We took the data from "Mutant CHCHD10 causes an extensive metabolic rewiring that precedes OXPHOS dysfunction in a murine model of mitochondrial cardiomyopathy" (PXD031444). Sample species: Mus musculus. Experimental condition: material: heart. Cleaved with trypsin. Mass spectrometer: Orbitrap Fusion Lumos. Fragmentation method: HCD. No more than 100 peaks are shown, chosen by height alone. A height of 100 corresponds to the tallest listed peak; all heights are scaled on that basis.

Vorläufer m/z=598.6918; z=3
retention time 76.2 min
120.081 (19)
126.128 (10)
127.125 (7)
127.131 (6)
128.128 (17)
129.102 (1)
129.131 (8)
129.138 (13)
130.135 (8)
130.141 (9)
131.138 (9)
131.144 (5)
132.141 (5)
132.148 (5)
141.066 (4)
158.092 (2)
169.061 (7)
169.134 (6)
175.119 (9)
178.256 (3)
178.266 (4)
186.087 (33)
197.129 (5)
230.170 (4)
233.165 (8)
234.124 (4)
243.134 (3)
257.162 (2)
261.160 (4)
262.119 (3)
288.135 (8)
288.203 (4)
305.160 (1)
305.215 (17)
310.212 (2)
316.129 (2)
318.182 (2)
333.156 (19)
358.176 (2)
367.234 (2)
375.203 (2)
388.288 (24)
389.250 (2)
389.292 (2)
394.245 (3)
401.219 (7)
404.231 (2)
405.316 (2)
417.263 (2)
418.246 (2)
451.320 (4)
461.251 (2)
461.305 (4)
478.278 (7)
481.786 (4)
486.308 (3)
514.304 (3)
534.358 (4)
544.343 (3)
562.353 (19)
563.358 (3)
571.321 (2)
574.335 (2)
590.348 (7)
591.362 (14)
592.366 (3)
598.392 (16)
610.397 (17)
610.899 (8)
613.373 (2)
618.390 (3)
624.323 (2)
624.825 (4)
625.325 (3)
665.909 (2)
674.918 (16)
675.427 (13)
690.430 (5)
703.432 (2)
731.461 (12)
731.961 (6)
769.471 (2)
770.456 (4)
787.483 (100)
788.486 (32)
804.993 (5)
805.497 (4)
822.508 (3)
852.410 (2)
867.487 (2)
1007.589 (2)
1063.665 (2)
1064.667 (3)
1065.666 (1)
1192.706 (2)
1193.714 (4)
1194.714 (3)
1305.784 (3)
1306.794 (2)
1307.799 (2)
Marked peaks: 175.119 (y1+), 478.278 (y4+), 591.362 (y5+), 690.430 (y6+), 787.483 (y7+), 394.245 (y7++), 610.397 (y8++), 674.918 (y9++), 731.461 (y10++), 804.993 (y11++), 186.087 (b2+), 333.156 (b3+), 1007.589 (b6+), 257.162 (y2-NH3+), 404.231 (y3-NH3+), 461.251 (y4-NH3+), 574.335 (y5-NH3+), 770.456 (y7-NH3+), 665.909 (y9-H2O++), 169.061 (b2-NH3+), 316.129 (b3-NH3+), 158.092 (a2+), 305.160 (a3+), 169.134 (internal-PV-CO), 197.129 (internal-PV), 233.165 (internal-FL-CO), 234.124 (internal-NF-CO), 243.134 (internal-LE), 261.160 (internal-FL), 262.119 (internal-NF), 310.212 (internal-PVL), 318.182 (internal-LGF), 367.234 (internal-PVLG), 375.203 (internal-NFL), 514.304 (internal-PVLGF), 534.358 (internal-EK(tmtpro)-CO), 544.343 (internal-EK(tmtpro)-H2O), 562.353 (internal-EK(tmtpro)), 613.373 (internal-PVLGFV), 822.508 (internal-FLEK(tmtpro)), 120.081 (F immonium), 305.215 (whole tag), 126.128 (reporter ion), 127.125 (reporter ion), 127.131 (reporter ion), 128.128 (reporter ion), 129.131 (reporter ion), 129.138 (reporter ion), 130.135 (reporter ion), 130.141 (reporter ion), 131.138 (reporter ion), 131.144 (reporter ion), 132.141 (reporter ion), 132.148 (reporter ion), 563.358 (internal-EK(tmtpro) iso1), 592.366 (y5+ iso1), 610.899 (y8++ iso1), 731.961 (y10++ iso1), 788.486 (y7+ iso1), 805.497 (y11++ iso1)
Sequence: ANFLEK(tmtpro)PVLGFVR (confident)
Modifications: a TMTpro tag on K6
Monoisotopic mass: 1793.0524 Da
Precursor mass error: +0.6 ppm
Share of listed intensity explained: 76%
Cleavages seen: 9 of 12